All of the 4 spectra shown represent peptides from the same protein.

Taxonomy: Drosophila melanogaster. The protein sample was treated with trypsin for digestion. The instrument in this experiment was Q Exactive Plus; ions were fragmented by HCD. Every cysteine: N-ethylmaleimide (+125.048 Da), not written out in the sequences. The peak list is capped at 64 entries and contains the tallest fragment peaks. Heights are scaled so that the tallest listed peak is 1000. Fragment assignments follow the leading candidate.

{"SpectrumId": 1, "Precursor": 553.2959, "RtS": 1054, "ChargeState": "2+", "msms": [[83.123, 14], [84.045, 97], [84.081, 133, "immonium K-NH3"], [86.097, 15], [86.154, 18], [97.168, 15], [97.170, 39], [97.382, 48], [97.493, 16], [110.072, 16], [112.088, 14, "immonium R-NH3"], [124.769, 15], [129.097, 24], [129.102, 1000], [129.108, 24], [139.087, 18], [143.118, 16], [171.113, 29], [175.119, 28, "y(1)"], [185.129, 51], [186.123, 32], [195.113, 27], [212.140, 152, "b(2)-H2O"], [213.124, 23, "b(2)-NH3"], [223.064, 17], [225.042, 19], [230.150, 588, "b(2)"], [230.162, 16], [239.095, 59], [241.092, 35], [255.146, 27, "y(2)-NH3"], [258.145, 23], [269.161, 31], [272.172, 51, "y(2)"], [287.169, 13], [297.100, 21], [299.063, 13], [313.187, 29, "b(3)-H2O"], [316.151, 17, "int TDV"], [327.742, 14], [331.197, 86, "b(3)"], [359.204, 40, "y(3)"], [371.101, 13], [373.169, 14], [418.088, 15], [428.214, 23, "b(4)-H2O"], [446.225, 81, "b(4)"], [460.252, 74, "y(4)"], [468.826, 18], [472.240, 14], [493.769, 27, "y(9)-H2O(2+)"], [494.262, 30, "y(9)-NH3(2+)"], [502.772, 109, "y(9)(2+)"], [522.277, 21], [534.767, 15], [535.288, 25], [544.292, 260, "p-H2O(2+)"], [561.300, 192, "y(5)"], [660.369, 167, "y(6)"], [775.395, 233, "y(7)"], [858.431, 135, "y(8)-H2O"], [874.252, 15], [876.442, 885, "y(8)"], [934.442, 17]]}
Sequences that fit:
1) TKTDVTTSPR: 0.99

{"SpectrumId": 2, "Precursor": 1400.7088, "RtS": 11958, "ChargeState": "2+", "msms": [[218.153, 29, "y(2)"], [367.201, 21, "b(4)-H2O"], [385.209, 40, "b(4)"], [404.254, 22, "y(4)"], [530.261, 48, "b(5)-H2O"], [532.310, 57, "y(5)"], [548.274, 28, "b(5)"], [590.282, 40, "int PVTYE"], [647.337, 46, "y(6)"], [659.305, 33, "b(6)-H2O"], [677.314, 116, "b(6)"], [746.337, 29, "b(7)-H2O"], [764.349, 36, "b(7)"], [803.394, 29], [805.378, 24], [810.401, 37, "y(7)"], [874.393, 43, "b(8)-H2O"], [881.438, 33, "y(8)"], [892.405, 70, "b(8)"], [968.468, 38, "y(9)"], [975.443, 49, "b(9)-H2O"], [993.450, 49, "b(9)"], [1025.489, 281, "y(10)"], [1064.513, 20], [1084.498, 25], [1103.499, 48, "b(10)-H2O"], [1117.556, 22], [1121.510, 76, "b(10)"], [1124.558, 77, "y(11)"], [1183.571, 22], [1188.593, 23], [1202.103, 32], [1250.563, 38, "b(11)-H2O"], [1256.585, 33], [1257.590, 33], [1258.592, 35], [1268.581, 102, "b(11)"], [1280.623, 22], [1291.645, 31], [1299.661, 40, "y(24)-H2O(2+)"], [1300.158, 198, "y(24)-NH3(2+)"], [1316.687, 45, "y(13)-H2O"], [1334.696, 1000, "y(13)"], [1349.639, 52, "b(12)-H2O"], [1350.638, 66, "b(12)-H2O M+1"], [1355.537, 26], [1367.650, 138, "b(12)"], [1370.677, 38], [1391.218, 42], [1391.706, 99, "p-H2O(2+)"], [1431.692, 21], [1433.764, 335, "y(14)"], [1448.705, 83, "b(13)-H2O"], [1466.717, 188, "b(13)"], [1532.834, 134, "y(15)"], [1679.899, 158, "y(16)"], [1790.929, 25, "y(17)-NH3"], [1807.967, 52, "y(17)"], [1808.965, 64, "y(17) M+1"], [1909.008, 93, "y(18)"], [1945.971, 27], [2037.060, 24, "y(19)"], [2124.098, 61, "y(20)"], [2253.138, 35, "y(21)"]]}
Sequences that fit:
1) SPVTYESQTQFVVPLVGSAYDQSVAK: 0.99

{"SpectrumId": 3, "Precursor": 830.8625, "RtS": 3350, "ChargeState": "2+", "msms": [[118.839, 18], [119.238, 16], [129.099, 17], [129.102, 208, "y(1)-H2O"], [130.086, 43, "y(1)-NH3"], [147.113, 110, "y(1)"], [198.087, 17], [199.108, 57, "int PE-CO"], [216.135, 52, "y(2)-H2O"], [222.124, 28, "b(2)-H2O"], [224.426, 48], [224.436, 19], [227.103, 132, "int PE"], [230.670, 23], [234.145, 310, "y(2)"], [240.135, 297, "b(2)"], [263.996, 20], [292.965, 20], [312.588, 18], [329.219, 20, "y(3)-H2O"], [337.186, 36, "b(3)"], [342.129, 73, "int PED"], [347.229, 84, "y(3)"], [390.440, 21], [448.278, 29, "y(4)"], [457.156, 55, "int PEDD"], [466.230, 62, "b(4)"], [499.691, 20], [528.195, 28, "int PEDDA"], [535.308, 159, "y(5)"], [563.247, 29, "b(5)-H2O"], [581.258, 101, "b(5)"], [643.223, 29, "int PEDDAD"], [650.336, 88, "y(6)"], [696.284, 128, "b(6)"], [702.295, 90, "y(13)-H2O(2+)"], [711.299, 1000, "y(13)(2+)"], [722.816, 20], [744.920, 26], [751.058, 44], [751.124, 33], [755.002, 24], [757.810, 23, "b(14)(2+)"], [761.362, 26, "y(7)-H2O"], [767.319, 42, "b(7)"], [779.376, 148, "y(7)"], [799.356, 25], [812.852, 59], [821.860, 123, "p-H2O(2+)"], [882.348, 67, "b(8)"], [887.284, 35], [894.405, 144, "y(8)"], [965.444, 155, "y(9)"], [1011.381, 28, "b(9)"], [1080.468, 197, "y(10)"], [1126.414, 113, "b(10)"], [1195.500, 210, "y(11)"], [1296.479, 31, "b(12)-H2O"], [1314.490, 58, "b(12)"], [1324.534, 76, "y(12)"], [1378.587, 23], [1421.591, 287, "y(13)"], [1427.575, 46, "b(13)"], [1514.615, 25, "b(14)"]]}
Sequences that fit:
1) (pyro)-QKPEDDADEDSTLSK: 0.99

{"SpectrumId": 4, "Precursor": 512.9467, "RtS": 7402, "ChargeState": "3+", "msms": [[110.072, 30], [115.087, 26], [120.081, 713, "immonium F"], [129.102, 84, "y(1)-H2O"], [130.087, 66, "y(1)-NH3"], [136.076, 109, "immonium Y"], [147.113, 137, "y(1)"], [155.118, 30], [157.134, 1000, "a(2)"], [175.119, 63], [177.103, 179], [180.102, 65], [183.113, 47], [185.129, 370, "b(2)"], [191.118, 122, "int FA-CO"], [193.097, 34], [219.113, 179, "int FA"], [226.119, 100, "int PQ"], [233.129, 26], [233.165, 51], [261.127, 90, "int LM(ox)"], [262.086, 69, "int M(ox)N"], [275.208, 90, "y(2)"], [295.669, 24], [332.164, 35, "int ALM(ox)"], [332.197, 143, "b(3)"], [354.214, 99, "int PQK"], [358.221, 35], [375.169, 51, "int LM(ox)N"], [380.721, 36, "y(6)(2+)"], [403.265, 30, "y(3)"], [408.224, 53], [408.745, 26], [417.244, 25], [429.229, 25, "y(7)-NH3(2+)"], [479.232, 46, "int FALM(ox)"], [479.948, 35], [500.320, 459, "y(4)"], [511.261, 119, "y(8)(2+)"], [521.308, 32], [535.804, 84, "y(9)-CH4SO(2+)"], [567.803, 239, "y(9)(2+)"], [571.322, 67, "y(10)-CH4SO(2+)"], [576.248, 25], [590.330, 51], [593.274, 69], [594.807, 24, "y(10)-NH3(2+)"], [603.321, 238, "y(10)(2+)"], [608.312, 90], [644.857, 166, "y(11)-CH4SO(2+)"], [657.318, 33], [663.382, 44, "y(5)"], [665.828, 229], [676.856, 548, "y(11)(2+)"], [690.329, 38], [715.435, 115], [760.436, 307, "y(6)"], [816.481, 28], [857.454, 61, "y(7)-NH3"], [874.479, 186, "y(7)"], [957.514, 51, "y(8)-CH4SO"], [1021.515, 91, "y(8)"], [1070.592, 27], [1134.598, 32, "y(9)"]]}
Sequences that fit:
1) ALFALM(ox)NPYPQKK: 0.99

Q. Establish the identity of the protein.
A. Hypoxia up-regulated protein 1 (Grp170, O46067).

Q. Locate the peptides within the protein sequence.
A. TKTDVTTSPR (281-290), ALFALMNPYPQKK (450-462), QKPEDDADEDSTLSK (547-561), SPVTYESQTQFVVPLVGSAYDQSVAK (635-660).

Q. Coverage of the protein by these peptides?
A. Coverage 7% (64/923 residues).